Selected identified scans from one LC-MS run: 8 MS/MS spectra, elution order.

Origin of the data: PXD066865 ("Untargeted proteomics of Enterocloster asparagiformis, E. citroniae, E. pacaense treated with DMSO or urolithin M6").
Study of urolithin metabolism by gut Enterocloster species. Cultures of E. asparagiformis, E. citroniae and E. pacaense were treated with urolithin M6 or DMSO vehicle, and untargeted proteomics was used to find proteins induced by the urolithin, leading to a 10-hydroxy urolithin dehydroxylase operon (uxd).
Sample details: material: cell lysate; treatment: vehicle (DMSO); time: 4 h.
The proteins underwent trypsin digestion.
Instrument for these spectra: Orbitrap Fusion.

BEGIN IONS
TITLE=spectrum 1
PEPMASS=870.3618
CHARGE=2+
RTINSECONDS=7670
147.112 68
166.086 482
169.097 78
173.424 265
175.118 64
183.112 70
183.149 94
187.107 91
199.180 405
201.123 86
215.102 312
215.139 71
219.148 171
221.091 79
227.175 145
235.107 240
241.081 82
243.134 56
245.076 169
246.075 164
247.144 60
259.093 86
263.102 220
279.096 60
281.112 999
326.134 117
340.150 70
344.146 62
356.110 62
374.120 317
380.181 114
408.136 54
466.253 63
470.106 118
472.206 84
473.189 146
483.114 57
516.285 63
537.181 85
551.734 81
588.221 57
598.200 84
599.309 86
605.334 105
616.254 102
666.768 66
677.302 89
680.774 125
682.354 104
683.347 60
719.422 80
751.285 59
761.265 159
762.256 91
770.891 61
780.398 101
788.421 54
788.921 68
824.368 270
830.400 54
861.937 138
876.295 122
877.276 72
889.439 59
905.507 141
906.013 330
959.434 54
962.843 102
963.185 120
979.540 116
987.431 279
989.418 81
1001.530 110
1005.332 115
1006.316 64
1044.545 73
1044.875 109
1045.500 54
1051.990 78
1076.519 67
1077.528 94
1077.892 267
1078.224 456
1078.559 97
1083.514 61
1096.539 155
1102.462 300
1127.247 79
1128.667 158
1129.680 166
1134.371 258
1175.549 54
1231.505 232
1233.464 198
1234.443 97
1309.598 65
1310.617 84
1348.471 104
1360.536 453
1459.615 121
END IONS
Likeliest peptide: LLKC[+58.0055]C[+58.0055]FYDEEVDF
Confidence: 90%
Runners-up: none found
Assigned peaks: y1+ (166.086), y2+ (281.112), y3+ (380.181), b2+ (227.175), b4+ (516.285), b5+ (677.302), b6+ (824.368), b7+ (987.431), b8+ (1102.462), b8++ (551.734), b9+ (1231.505), b9++ (616.254), b10+ (1360.536), b10++ (680.774), b11+ (1459.615), y2-H2O+ (263.102), a2+ (199.180), a7+ (959.434), int. EVD-H2O (326.134), int. EVD (344.146), int. DEE-H2O (356.110), int. DEE (374.120), int. C[+58.0055]C[+58.0055]F (470.106), int. DEEV (473.189), int. YDEE (537.181), int. KC[+58.0055]C[+58.0055]F (598.200)

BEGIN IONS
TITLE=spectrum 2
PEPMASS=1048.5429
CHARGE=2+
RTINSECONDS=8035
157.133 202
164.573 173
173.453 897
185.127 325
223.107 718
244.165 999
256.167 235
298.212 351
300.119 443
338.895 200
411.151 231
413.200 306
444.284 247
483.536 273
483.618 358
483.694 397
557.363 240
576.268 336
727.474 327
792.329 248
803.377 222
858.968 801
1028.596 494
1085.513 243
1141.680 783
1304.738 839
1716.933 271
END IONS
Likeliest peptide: SYEPSDLYLDSVAVITVPK
Confidence: 90%
Runners-up: none found
Assigned peaks: y2+ (244.165), y4+ (444.284), y5+ (557.363), y7+ (727.474), y10+ (1028.596), y11+ (1141.680), y12+ (1304.738), y16+ (1716.933), y16++ (858.968), b7+ (792.329), a2+ (223.107), int. PSD (300.119), int. PSDL (413.200), int. PSDLY (576.268)

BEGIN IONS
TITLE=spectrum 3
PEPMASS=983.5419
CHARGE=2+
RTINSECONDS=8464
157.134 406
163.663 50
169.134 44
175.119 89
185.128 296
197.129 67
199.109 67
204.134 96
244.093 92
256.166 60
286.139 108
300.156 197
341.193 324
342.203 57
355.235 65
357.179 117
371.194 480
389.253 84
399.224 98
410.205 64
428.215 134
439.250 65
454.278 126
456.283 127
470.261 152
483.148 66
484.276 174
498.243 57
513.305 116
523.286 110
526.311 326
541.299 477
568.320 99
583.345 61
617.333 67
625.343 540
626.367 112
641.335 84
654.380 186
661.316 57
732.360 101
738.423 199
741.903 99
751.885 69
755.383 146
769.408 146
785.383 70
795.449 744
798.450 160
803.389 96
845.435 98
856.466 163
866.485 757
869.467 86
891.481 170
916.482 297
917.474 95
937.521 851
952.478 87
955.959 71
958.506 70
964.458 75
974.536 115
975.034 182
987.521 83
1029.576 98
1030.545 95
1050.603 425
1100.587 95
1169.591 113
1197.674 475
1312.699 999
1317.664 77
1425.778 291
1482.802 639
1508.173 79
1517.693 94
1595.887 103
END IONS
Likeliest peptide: AIADLGIDFLAAGIGNIHGK
Confidence: 99%
Runners-up: none found
Assigned peaks: y2+ (204.134), y3+ (341.193), y4+ (454.278), y5+ (568.320), y6+ (625.343), y7+ (738.423), y8+ (795.449), y9+ (866.485), y10+ (937.521), y11+ (1050.603), y12+ (1197.674), y13+ (1312.699), y14+ (1425.778), y15+ (1482.802), y15++ (741.903), y16+ (1595.887), y16++ (798.450), y18++ (891.481), b2+ (185.128), b3+ (256.166), b4+ (371.194), b5+ (484.276), b6+ (541.299), b7+ (654.380), b8+ (769.408), b9+ (916.482), b11+ (1100.587), b6-H2O+ (523.286), a2+ (157.134), a5+ (456.283), a6+ (513.305), precursor-H2O++ (974.536), precursor-NH3++ (975.034), int. DLG (286.139), int. ADLG (357.179), int. DLGI (399.224)
Probably mixed in: LADDDDLHPYDTEDNFDQFVKDFATEINDHTIR, charge 4, m/z 981.94; its peaks: y1+ (175.119), b3+ (300.156), y3+ (389.253), y4+ (526.311), y5+ (641.335), y6+ (755.383), y10+ (1169.591)

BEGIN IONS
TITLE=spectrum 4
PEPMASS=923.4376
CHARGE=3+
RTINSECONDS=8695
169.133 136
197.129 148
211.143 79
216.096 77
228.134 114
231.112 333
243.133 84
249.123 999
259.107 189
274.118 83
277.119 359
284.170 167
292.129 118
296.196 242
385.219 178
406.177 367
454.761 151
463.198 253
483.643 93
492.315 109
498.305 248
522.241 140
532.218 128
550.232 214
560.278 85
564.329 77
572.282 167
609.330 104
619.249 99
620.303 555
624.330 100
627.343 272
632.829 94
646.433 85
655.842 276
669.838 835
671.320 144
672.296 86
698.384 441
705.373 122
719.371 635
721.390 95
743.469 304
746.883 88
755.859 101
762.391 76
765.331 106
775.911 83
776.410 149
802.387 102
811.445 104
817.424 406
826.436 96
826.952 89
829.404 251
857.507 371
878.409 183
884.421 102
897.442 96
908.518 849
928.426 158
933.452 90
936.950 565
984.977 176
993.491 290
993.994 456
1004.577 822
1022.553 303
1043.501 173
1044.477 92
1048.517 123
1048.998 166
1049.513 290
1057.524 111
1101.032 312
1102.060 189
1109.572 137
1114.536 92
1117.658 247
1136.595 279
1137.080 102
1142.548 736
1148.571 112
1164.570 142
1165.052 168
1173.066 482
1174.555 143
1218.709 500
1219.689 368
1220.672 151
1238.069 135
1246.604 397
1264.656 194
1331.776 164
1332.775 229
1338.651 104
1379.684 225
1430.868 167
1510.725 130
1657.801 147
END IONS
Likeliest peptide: EFFGSSQLSQFMDQNNPLAELTHK
Confidence: 99%
Runners-up: none found
Assigned peaks: y2+ (284.170), y3+ (385.219), y4+ (498.305), y5+ (627.343), y6+ (698.384), y8+ (908.518), y8++ (454.761), y9+ (1022.553), y10+ (1136.595), y11+ (1264.656), y11++ (632.829), y12+ (1379.684), y13+ (1510.725), y13++ (755.859), y14+ (1657.801), y14++ (829.404), y16++ (936.950), y17++ (993.491), y18++ (1057.524), y19++ (1101.032), y21++ (1173.066), y22++ (1246.604), b2+ (277.119), y5-H2O+ (609.330), y11-NH3++ (624.330), y15-H2O++ (884.421), y16-NH3++ (928.426), y17-NH3++ (984.977), y18-H2O++ (1048.517), y18-NH3++ (1048.998), y21-NH3++ (1164.570), y22-NH3++ (1238.069), b2-H2O+ (259.107), b3-H2O+ (406.177), b4-H2O+ (463.198), b5-H2O+ (550.232), b7-H2O+ (765.331), b8-H2O+ (878.409), a2+ (249.123), int. PL (211.143), int. SQ (216.096), int. EL (243.133), int. FGS-H2O (274.118), int. FGS (292.129), y17++ isotope (993.994)

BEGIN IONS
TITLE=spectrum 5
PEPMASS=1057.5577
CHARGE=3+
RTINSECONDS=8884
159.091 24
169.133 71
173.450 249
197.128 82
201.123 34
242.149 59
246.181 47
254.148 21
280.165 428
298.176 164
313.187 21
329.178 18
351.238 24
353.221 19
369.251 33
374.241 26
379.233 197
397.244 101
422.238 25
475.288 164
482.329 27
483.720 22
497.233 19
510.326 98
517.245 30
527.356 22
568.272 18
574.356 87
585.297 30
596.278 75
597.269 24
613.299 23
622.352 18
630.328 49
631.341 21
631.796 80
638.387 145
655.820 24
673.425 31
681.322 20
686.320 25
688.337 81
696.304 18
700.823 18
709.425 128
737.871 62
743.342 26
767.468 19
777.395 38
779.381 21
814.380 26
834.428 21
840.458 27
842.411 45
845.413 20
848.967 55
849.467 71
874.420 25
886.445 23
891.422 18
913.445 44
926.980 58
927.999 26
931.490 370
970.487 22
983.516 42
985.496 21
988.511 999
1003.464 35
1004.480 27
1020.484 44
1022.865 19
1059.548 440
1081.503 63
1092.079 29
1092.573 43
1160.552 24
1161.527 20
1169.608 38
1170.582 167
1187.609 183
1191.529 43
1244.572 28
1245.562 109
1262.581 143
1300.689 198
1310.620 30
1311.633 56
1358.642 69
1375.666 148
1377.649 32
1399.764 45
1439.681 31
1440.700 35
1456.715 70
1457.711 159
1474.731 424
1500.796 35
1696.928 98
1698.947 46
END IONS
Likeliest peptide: VGMTQIFNENGALVPVTVLQAGPC[+58.0055]VVTQVK
Confidence: 90%
Runners-up: none found
Assigned peaks: y2+ (246.181), y3+ (374.241), y4+ (475.288), y5+ (574.356), y6+ (673.425), y8+ (931.490), y9+ (988.511), y10+ (1059.548), y11+ (1187.609), y12+ (1300.689), y13+ (1399.764), y14+ (1500.796), y16+ (1696.928), y16++ (848.967), b5+ (517.245), b6+ (630.328), b7+ (777.395), b9+ (1020.484), b12+ (1262.581), b13+ (1375.666), b14+ (1474.731), y11-H2O+ (1169.608), y11-NH3+ (1170.582), y11-H2O++ (585.297), y16-NH3++ (840.458), b6-NH3+ (613.299), b8-NH3+ (874.420), b9-NH3+ (1003.464), b12-H2O+ (1244.572), b12-NH3+ (1245.562), b13-NH3+ (1358.642), b14-H2O+ (1456.715), b14-NH3+ (1457.711), int. VP-CO (169.133), int. VP (197.128), int. VT (201.123), int. QI (242.149), int. PVT-H2O (280.165), int. PVT (298.176), int. LQA (313.187), int. VPVT (397.244), int. PVTVL (510.326), int. PVTVLQ (638.387), int. PC[+58.0055]VVTQ (686.320), y16++ isotope (849.467)

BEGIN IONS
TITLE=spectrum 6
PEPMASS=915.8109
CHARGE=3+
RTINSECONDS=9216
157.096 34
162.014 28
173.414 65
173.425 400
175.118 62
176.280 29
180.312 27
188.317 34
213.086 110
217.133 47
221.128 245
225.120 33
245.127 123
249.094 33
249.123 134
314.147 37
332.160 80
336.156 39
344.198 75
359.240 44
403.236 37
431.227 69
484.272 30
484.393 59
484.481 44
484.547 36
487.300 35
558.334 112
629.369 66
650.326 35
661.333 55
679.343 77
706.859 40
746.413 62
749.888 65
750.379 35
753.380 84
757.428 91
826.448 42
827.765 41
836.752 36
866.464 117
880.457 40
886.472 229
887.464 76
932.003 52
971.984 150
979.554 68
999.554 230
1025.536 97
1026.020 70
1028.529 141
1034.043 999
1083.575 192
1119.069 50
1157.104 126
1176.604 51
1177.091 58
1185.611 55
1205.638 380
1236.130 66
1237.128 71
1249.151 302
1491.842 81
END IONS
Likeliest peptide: TFSPFVPLSREEENIIEQAAQAIR
Confidence: 99%
Runners-up: none found
Assigned peaks: y1+ (175.118), y3+ (359.240), y4+ (487.300), y5+ (558.334), y6+ (629.369), y7+ (757.428), y8+ (886.472), y9+ (999.554), y18++ (1034.043), y19++ (1083.575), y20++ (1157.104), y21++ (1205.638), y22++ (1249.151), b2+ (249.123), b3+ (336.156), b6+ (679.343), y18-NH3++ (1025.536), b6-H2O+ (661.333), a2+ (221.128), int. PF-CO (217.133), int. PF (245.127), int. FSP-H2O (314.147), int. FSP (332.160), int. PFV (344.198), int. SPFV (431.227), int. IIEQ (484.272)

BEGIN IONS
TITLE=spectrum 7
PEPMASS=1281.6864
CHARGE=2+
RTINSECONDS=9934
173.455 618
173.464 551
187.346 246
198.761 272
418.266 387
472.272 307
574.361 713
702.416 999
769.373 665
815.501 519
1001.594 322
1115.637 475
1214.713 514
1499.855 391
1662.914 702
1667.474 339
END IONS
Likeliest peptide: SIIGEGTEIYGEVVNSVIGAGVTIGK
Confidence: 90%
Runners-up: none found
Assigned peaks: y4+ (418.266), y6+ (574.361), y8+ (702.416), y9+ (815.501), y11+ (1001.594), y12+ (1115.637), y13+ (1214.713), y16+ (1499.855), y17+ (1662.914), b8-H2O+ (769.373)

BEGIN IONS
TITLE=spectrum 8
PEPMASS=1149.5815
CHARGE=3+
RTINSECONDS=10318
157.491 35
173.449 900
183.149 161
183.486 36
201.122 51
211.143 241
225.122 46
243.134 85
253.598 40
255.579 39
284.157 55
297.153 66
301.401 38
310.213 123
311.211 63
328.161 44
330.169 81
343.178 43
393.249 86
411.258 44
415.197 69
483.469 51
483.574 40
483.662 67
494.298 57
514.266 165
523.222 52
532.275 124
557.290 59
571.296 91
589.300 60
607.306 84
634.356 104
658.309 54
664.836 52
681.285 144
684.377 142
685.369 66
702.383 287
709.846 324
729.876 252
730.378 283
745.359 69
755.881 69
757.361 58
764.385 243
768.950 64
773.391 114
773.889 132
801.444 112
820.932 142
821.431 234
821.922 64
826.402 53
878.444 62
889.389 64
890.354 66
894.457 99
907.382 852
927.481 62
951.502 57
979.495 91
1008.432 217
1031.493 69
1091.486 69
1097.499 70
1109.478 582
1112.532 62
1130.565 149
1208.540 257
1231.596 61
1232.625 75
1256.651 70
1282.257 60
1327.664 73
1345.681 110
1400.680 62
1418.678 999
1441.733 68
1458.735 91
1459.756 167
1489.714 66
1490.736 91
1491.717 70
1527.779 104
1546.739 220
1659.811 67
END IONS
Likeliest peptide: SPFTVGIVDDVTNLSLELGAPLVTTPEGTTNC[+58.0055]K
Confidence: 90%
Runners-up: none found
Assigned peaks: y4+ (523.222), y6+ (681.285), y8+ (907.382), y9+ (1008.432), y10+ (1109.478), y11+ (1208.540), y13+ (1418.678), y13++ (709.846), y14+ (1489.714), y14++ (745.359), y15+ (1546.739), y15++ (773.889), y16+ (1659.811), b5+ (532.275), b6+ (589.300), b7+ (702.383), b8+ (801.444), b10+ (1031.493), b11+ (1130.565), b12+ (1231.596), b13+ (1345.681), b14+ (1458.735), y4-NH3++ (253.598), y8-H2O+ (889.389), y8-NH3+ (890.354), y10-H2O+ (1091.486), y13-H2O+ (1400.680), b4-H2O+ (415.197), b5-H2O+ (514.266), b6-H2O+ (571.296), b7-H2O+ (684.377), b13-H2O+ (1327.664), b14-NH3+ (1441.733), b15-H2O+ (1527.779), int. PL-CO (183.149), int. TV (201.122), int. PL (211.143), int. LE-H2O (225.122), int. LE (243.134), int. PLV (310.213), int. PLVT (411.258)